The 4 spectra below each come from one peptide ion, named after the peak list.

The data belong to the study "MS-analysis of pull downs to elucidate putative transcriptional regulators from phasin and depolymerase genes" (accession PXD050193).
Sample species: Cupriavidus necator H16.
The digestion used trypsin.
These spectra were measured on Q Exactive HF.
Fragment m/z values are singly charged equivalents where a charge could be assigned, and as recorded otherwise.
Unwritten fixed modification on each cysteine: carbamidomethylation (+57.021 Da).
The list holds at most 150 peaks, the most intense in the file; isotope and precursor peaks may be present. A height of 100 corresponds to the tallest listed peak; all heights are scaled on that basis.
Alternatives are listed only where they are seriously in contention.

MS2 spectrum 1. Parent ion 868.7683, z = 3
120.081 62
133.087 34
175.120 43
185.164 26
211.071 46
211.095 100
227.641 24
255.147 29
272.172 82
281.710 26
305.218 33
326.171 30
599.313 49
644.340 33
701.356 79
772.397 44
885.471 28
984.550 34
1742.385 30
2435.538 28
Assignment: ETISAQALMDQFDAVVLAGGSEVPR
P(correct): 90%
Fragment matches: 120.08 = F immonium | 175.12 = y1 | 255.15 = y2-NH3 | 272.17 = y2 | 326.17 = b3-H2O | 644.34 = y6 | 701.36 = b7 | 772.40 = y8 | 885.47 = y9 | 984.55 = y10

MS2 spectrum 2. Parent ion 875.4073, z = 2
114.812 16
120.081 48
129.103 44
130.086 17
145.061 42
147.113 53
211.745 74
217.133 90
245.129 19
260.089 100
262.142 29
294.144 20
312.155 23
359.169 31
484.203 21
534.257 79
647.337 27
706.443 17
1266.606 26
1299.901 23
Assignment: [-17.0265]-QLSGDPFNNFISANDK
P(correct): 90%
Fragment matches: 120.08 = F immonium | 129.10 = y1-H2O | 130.09 = y1-NH3 | 145.06 = int SG | 147.11 = y1 | 217.13 = int PF-CO | 245.13 = int PF | 260.09 = int SGD | 262.14 = y2 | 294.14 = b3-H2O | 312.16 = b3 | 359.17 = int PFN | 484.20 = b5 | 534.26 = y5 | 647.34 = y6 | 1266.61 = y11

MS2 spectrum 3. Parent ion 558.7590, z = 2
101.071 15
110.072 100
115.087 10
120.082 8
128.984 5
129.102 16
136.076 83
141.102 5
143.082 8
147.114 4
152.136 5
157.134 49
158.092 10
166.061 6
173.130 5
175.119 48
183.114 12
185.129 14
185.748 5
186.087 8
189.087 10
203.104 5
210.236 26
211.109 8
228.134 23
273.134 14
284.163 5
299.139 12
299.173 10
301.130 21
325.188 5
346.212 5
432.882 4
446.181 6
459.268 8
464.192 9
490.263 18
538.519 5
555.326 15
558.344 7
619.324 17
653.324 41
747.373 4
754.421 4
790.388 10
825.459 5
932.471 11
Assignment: YYHYSLDR
P(correct): 95%
Fragment matches: 110.07 = H immonium | 136.08 = Y immonium | 158.09 = y1-NH3 | 175.12 = y1 | 273.13 = int YH-CO | 299.14 = a2 | 301.13 = int YH | 446.18 = b3-H2O | 464.19 = b3 | 490.26 = y4 | 653.32 = y5 | 790.39 = y6

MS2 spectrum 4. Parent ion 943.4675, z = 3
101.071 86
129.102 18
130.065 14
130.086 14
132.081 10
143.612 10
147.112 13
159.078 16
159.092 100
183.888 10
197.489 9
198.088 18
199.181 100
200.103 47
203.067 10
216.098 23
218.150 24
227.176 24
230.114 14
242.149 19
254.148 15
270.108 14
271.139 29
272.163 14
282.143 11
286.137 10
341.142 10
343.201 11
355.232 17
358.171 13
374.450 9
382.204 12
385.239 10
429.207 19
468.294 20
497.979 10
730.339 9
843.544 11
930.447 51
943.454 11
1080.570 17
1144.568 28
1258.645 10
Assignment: LLQSAAQAVSDEDGWLTLGSM[+15.9949]GNHIAK
P(correct): 90%
Fragment matches: 101.07 = Q immonium | 129.10 = y1-H2O | 130.09 = y1-NH3 | 147.11 = y1 | 159.08 = int SA | 159.09 = W immonium | 198.09 = int QS-H2O | 199.18 = a2 | 200.10 = int AQ | 203.07 = int SD | 216.10 = int QS | 218.15 = y2 | 227.18 = b2 | 230.11 = int SAA | 242.15 = int LQ | 254.15 = int TLG-H2O | 271.14 = int AAQ | 272.16 = int TLG | 355.23 = b3 | 358.17 = int QSAA | 468.29 = y4 | 930.45 = y9